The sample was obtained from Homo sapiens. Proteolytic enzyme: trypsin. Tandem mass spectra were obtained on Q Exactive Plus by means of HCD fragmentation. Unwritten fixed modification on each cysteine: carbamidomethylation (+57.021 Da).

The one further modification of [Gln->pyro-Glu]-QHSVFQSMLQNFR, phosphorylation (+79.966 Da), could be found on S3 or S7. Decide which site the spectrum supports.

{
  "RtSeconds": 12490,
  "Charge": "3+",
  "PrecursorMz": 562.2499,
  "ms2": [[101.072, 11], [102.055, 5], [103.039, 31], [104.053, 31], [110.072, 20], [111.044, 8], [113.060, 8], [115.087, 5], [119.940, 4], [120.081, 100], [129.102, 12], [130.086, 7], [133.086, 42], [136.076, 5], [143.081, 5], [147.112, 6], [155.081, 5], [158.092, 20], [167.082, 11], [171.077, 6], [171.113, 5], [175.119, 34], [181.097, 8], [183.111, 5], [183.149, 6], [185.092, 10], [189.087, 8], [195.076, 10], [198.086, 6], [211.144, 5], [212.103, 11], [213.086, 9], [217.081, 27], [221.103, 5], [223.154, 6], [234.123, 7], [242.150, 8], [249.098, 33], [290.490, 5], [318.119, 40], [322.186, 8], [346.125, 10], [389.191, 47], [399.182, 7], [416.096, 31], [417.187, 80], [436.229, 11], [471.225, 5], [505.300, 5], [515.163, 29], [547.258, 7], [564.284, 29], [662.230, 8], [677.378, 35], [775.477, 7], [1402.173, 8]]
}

The modification is placed on S3, which gives [Gln->pyro-Glu]-QHS[Phospho]VFQSMLQNFR. S3 fits b3 at 416.096, b4 at 515.163 and b5 at 662.230; the alternative, S7, fails to.

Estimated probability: 99%
Ion assignments:
ion	m/z
y1	175.119
y2	322.186
y3	436.229
y4	564.284
y5	677.378
b2	249.098
b3	416.096
b4	515.163
b5	662.230
y1-NH3	158.092
y4-NH3	547.258
b3-H3PO4	318.119
b4-H3PO4	417.187
a2	221.103
internal LQ	242.150
Q immonium	101.072
M immonium	104.053
H immonium	110.072
F immonium	120.081